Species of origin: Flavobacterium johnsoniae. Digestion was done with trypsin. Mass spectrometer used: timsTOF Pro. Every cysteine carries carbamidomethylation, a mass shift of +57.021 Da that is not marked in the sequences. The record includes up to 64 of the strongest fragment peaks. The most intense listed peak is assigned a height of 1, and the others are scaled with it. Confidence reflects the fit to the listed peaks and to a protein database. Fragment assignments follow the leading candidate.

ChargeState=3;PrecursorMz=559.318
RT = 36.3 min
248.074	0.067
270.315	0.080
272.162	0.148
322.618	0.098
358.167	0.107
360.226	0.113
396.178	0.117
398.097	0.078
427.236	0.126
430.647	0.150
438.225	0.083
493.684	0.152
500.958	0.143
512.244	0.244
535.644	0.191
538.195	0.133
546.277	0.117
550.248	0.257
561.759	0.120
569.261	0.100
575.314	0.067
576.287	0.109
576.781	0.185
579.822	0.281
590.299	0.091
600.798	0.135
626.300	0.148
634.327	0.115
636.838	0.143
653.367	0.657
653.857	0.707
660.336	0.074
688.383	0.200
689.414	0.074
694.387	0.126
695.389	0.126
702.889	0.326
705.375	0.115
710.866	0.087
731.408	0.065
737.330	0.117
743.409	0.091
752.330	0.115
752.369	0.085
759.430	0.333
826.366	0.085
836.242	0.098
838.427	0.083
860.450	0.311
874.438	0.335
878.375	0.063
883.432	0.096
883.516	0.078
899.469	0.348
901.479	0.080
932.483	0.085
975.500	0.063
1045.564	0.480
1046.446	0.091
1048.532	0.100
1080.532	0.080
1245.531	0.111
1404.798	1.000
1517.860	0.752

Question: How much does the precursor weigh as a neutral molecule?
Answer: From (m/z − 1.00728) × 3 we get 1674.932 Da.

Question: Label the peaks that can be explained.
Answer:
731.408  y6
860.450  y7 +E
1045.564  y9 +GK
579.822  y10^2+ +I
653.367  y11^2+ +F
1404.798  y12 +V
702.889  y12^2+
1517.860  y13 +I
759.430  y13^2+
272.162  b3 +ASI
694.387  y12-17^2+
360.226  int. IVF

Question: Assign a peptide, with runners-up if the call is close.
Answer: ASIVFIGKENKDNIK
Match confidence: 99%

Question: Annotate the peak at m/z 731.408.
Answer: The peak at m/z 731.408 is assigned to y6, which represents the last 6 residues (NKDNIK), charge 1+.

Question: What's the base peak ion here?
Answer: mz=1404.798; ion=y12; description=the last 12 residues (VFIGKENKDNIK), charge 1+

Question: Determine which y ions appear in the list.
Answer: y6, y7, y9, y10, y11, y12 and y13.

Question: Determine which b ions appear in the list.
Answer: b3.